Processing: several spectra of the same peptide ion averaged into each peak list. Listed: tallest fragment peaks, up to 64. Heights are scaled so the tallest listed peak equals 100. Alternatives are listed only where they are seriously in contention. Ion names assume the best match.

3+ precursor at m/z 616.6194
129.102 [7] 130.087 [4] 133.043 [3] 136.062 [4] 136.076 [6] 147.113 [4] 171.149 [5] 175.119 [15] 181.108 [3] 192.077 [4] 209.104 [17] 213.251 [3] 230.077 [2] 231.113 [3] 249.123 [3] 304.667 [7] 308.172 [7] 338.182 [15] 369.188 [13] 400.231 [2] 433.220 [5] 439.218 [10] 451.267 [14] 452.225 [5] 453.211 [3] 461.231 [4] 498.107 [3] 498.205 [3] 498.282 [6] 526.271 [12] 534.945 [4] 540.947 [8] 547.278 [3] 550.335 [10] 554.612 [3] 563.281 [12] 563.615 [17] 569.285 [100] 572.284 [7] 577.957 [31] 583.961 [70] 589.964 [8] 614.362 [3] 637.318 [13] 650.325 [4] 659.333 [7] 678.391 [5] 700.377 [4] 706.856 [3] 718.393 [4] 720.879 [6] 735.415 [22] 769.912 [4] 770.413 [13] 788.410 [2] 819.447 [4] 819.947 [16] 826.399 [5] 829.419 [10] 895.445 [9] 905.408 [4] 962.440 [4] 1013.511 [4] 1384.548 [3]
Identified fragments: 175.12 y1, 338.18 y2, 452.23 y3, 304.67 y4^2+, 369.19 y5^2+, 433.22 b3, 700.38 b6, 829.42 b7, 461.23 y7-H3PO4^2+, 659.33 y11-H3PO4^2+, 569.29 b5-H2O, 1013.51 b9-H3PO4, 706.86 b12-H3PO4^2+, 249.12 a2, 583.96 parent-H3PO4^3+, 136.08 immonium Y
Shortlist:
#1 EFRPGIETT[Phospho]ERNYR (prob. 0.60)
#2 EFRPGIET[Phospho]TERNYR (prob. 0.35)
Positional isomers that this scan does not fully resolve.
Source protein: Glycerol kinase (glpK, P0A6F3); Location: 470-483; Species: Escherichia coli

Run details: The material is from Escherichia coli. Spectra were acquired by HCD fragmentation.